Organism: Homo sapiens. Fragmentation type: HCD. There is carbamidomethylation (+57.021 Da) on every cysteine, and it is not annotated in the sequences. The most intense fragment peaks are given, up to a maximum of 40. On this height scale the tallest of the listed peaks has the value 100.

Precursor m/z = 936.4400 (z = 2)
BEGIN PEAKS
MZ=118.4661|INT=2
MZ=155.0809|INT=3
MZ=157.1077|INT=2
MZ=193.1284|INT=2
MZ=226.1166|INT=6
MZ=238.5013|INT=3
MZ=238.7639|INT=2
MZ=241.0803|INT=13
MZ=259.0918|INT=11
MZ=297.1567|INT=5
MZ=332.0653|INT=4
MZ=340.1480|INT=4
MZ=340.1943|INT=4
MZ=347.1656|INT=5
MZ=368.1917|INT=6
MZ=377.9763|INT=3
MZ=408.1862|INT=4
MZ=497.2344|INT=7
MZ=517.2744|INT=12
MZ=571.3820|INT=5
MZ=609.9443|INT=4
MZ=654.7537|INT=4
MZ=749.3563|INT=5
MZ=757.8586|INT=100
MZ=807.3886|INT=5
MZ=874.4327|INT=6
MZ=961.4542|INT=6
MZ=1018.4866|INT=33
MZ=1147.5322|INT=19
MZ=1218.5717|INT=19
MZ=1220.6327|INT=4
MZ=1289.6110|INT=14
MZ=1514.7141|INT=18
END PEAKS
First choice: [Acetyl]-SEVPGAAAEGSGGSGVGIGDR [high, 99%]
Mods: acetylation on the N-terminus; Chemical formula: C75H122N24O32; Error: -0.1 ppm; Share of listed intensity explained: 88%; Backbone bonds with an ion: 10 of 20; Protein's organism: Homo sapiens; Order not fixed by the main ion series: S1-E2, P4-A6, G12-V16, G17-I18, G19-R21
Annotation:
155.0809: PG internal
157.1077: y1-H2O
226.1166: PGA internal
241.0803: b2-H2O
259.0918: b2
297.1567: PGAA internal
340.1480: b3-H2O
347.1656: y3
368.1917: PGAAA internal
497.2344: PGAAAE internal
517.2744: y5
749.3563: y18-NH3++
757.8586: y18++
807.3886: y19++
874.4327: y10
961.4542: y11
1018.4866: y12
1147.5322: y13
1218.5717: y14
1289.6110: y15
1514.7141: y18